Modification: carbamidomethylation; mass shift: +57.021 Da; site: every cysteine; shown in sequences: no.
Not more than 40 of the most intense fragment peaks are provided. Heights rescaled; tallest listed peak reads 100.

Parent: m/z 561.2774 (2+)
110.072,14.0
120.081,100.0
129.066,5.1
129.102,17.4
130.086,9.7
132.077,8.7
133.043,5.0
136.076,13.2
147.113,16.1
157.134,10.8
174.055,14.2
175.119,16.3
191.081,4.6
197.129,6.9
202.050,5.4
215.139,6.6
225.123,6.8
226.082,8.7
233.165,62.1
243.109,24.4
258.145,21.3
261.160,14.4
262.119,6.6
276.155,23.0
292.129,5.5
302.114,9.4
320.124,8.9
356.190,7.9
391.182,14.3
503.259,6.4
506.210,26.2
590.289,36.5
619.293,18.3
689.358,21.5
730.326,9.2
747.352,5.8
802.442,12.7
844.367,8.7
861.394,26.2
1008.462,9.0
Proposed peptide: LFNQIDDEK
Conf.: 99%
Modifications: none
Elemental formula: C49H76N12O18
Calculated monoisotopic mass: 1120.5401 Da
Cleavages seen: 8 of 8
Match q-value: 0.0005
Order not shown by the fragments: none
Peak assignments:
  120.081 immonium F
  129.102 y_1-H2O
  130.086 y_1-NH3
  147.113 y_1
  233.165 a_2
  243.109 internal NQ
  258.145 y_2-H2O
  261.160 b_2
  262.119 internal FN
  276.155 y_2
  356.190 internal NQI
  391.182 y_3
  503.259 b_4
  506.210 y_4
  619.293 y_5
  730.326 y_6-NH3
  747.352 y_6
  844.367 y_7-NH3
  861.394 y_7
  1008.462 y_8

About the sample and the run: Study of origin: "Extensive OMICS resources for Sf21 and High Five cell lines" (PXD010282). Species in the dataset: Spodoptera frugiperda and Trichoplusia ni. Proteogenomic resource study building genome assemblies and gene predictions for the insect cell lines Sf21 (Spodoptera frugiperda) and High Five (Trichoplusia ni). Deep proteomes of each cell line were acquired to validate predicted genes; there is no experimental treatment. The sample: strain: Sf21; material: cells; extract: tryptic peptides, high pH reversed-phase prefractionated; method: MaxQuant Andromeda peak list, HCD FTMS. The peptides result from digestion with trypsin. Peaks come from MaxQuant's processed lists, in which most multiply charged fragments are given as 1+.